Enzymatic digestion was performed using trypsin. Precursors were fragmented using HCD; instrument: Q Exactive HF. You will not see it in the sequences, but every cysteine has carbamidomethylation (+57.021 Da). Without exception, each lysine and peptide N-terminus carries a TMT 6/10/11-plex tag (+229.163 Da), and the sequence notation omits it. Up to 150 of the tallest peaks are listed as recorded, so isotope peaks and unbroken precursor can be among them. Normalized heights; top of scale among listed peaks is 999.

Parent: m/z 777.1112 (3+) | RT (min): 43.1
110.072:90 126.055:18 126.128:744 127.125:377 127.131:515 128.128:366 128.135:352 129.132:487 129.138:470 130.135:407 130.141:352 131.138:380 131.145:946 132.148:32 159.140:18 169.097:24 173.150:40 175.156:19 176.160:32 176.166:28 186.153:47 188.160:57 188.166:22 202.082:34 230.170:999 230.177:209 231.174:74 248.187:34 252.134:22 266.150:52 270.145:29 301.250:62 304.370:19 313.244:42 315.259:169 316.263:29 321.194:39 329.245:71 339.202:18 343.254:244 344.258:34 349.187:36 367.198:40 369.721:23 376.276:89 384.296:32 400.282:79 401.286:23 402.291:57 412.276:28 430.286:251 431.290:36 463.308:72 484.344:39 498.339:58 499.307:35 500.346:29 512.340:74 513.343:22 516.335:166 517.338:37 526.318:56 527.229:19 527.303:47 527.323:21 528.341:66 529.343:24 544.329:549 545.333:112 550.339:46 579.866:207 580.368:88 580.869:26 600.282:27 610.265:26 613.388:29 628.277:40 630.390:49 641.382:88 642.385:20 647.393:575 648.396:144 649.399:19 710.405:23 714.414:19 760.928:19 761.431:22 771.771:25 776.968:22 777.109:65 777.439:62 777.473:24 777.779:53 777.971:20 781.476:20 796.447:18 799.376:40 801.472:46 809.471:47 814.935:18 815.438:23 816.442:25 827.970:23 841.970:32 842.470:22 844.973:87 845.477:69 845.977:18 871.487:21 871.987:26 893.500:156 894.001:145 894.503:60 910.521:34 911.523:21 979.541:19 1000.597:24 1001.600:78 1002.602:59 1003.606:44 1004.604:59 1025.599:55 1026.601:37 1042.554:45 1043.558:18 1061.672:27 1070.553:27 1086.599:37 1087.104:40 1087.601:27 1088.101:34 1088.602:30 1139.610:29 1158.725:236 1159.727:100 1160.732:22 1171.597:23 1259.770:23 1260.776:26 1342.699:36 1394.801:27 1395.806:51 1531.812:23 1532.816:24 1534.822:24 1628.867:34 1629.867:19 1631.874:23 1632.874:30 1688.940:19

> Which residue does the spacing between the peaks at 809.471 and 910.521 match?
The distance between the peaks is 101.050, which fits the residue mass of threonine (T), 101.048.

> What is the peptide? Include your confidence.
LSNPPATCTPGKPSSK
Confidence in the match: 0.99
Could also be: none in contention

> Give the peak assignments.
230.170 = whole tag, 131.145 = reporter, 126.128 = reporter, 647.393 = y4, 544.329 = b3, 127.131 = reporter, 129.132 = reporter, 129.138 = reporter, 130.135 = reporter, 131.138 = reporter, 127.125 = reporter, 128.128 = reporter, 130.141 = reporter, 128.135 = reporter, 430.286 = b2, 343.254 = b1, 1158.725 = y7, 579.866 = y7 2+, 315.259 = a1, 516.335 = a3, 893.500 = y13 2+, 894.001 = y13 2+ iso1, 648.396 = y4 iso1, 545.333 = b3 iso1, 1159.727 = y7 iso1, 376.276 = y1, 580.368 = y7 2+ iso1, 641.382 = b4, 844.973 = y12 2+, 512.340 = int PGK, 231.174 = whole tag iso1, 463.308 = y2, 845.477 = y12 2+ iso1, 777.109 = precursor 3+, 777.439 = precursor 3+ iso1, 894.503 = y13 2+ iso2, 402.291 = a2, 526.318 = b3-H2O, 777.779 = precursor 3+ iso2, 266.150 = int PPA, 630.390 = y8 2+, 527.303 = b3-NH3, 809.471 = b6, 550.339 = y3, 1042.554 = a8, 367.198 = int PPAT, 628.277 = int PPATCT, 517.338 = a3 iso1, 431.290 = b2 iso1, 344.258 = b1 iso1, 910.521 = b7, 202.082 = int SN, 841.970 = b12 2+, 132.148 = reporter iso1, 613.388 = a4, 316.263 = a1 iso1, 270.145 = int PAT, 412.276 = b2-H2O, 1070.553 = b8, 1061.672 = y6, 1260.776 = y8 iso1, 580.869 = y7 2+ iso2, 169.097 = int PA, 1259.770 = y8, 1171.597 = b9, 710.405 = y9 2+, 1160.732 = y7 iso2, 252.134 = int PAT-H2O, 513.343 = int PGK iso1, 761.431 = y10 2+ iso1, 842.470 = b12 2+ iso1, 527.323 = b3-H2O iso1, 911.523 = b7 iso1, 781.476 = a6, 642.385 = b4 iso1, 527.229 = int PPATC, 1688.940 = y12, 649.399 = y4 iso2, 760.928 = y10 2+, 845.977 = y12 2+ iso2, 796.447 = y11 2+, 1043.558 = a8 iso1

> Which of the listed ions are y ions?
y1, y2, y3, y4, y6, y7, y8, y9, y10, y11, y12 and y13.

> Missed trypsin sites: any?
No missed cleavages.

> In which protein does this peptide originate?
Transmembrane anterior posterior transformation protein 1 homolog (TAPT1, Q6NXT6), residues 467 to 482.

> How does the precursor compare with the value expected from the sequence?
theoretical_mz=777.1099; error=+1.6 ppm.